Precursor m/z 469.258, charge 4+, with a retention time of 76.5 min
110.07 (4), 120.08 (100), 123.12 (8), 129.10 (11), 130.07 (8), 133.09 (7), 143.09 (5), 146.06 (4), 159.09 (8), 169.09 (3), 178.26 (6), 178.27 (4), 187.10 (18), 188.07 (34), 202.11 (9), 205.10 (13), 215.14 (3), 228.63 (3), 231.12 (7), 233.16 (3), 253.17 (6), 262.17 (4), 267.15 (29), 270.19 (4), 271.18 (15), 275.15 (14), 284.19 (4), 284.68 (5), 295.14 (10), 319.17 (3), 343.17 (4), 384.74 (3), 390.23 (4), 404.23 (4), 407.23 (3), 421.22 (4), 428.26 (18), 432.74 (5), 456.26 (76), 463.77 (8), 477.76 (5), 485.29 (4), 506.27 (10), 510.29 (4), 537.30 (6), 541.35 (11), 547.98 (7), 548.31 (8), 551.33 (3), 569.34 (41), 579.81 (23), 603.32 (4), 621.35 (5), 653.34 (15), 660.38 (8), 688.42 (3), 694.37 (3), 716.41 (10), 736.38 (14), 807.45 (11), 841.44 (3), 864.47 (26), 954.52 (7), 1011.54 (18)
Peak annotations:
imm. F 120.08
imm. W 159.09
y1 205.10
b4++ 228.63
b2-NH3 253.17
internal FF-CO 267.15
b2 270.19
internal FF 295.14
internal RGE 343.17
a4 428.26
y6++ 432.74
b4 456.26
y7++ 506.27
a5 541.35
b5-H2O 551.33
b5 569.34
y8++ 579.81
y4 621.35
y9++ 653.34
a6 688.42
b6 716.41
y5 736.38
y6 864.47
y7 1011.54
Proposed sequence: IRGEIFFFKDRFIW
ID confidence: 0.99
Modifications: none
Intensity explained: 63%
Backbone bonds with an ion: 9 of 13
Protein match: 72 kDa type IV collagenase (MMP2, P08253)
Residues: 481-494
Species: Homo sapiens

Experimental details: The biological material was derived from Homo sapiens. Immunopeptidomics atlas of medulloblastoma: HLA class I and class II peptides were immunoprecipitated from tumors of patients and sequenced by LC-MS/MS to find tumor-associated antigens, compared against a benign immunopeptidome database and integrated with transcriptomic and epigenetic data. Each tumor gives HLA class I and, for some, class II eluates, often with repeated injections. Sample details: material: brain tumor tissue; clinical group: medulloblastoma; extract: HLA class II immunoprecipitation (Tü39 and L243). The peptides went into the measurement without being digested by a protease. Recorded with HCD fragmentation (instrument: Orbitrap Fusion Lumos).